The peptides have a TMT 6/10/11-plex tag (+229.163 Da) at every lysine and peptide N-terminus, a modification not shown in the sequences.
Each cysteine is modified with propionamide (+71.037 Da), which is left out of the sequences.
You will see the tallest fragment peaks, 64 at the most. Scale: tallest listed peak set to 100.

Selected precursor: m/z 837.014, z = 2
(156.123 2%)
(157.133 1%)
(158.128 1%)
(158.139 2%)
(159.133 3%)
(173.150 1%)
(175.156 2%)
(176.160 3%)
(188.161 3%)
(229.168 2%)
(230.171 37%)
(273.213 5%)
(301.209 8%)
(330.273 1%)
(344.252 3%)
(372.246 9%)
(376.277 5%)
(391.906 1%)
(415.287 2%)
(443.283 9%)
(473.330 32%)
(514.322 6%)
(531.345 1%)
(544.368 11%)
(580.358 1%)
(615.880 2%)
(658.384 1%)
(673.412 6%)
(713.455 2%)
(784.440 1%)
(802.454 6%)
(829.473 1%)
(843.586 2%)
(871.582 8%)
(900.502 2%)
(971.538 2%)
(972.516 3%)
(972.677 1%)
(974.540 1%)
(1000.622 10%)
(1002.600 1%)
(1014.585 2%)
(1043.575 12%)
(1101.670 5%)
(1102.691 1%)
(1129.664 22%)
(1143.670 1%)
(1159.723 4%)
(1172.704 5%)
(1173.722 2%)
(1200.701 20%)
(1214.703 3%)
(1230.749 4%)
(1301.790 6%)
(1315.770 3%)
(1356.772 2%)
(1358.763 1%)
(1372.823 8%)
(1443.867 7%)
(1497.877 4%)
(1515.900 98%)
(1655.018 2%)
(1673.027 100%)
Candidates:
#1 AAAAKEEAPK (99%)
Mods: only the fixed ones; Cleavages seen: 9 of 9; Species: Mus musculus; Precursor neutral mass: 1672.013 Da
Peaks accounted for:
intact tag 230.171
a1+ 273.213
b1+ 301.209
a2+ 344.252
b2+ 372.246
y1+ 376.277
a3+ 415.287
b3+ 443.283
y2+ 473.330
b4+ 514.322
y3+ 544.368
y6++ 580.358
y7++ 615.880
y4+ 673.412
y5-H2O+ 784.440
y5+ 802.454
a5+ 843.586
b5+ 871.582
b6+ 1000.622
a7+ 1101.670
b7+ 1129.664
y6+ 1159.723
a8+ 1172.704
b8+ 1200.701
y7+ 1230.749
y8+ 1301.790
y9+ 1372.823
prec+ 1673.027

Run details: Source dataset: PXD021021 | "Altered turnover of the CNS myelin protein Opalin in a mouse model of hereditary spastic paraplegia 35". The sample analysed here came from Mus musculus. Conditions of this sample: material: brain myelin; mixed conditions: wild type and FA2H knockout at 6, 13 and 17 months. The sample was digested using trypsin. Source instrument: LTQ Orbitrap Velos. Processing: isotope clusters collapsed and converted to charge 1; other peaks left as measured.